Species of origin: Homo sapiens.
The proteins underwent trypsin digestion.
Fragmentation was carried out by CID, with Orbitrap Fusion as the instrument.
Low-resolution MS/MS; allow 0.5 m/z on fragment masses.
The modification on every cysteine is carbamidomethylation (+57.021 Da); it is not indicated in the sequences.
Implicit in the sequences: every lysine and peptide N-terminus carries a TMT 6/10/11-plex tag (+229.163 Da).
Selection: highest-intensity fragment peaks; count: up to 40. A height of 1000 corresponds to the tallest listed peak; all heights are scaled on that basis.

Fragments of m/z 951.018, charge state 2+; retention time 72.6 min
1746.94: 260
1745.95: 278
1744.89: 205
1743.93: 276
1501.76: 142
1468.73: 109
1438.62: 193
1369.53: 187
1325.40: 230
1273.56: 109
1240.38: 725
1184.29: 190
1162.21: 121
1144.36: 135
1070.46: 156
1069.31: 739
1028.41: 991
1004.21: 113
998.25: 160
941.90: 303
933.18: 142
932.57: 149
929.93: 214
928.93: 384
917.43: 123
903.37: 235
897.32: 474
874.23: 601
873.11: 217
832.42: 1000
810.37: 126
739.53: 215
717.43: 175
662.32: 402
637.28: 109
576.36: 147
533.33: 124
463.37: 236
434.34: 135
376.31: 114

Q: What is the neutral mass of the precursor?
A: It is 1900.021 Da, since (m/z − 1.00728) × 2 gives that value.

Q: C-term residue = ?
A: That is lysine (K).

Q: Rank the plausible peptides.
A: GLSTEDATSAYISK
Conf.: 0.99

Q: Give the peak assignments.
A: {"b6": 832.42, "y8": 1069.31, "y6": 897.32, "precursor-H2O^2+": 941.90, "y2": 463.37, "b7": 903.37, "b11": 1325.40, "y4": 739.53, "b12": 1438.62, "y9": 1184.29, "b5": 717.43, "y7": 998.25, "y8 isotope": 1070.46, "y3": 576.36, "y12": 1501.76, "b10-H2O": 1144.36, "y5": 810.37, "y1": 376.31, "b8": 1004.21}

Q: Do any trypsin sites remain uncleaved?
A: Zero missed sites.

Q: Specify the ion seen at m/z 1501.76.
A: The ion observed at m/z 1501.76 is y12. It represents the last 12 residues (STEDATSAYISK), charge 1+.

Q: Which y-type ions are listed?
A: y1, y2, y3, y4, y5, y6, y7, y8, y9 and y12.

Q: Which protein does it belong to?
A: Acyl-CoA-binding domain-containing protein 7 (ACBD7, Q8N6N7), residues 65 to 78.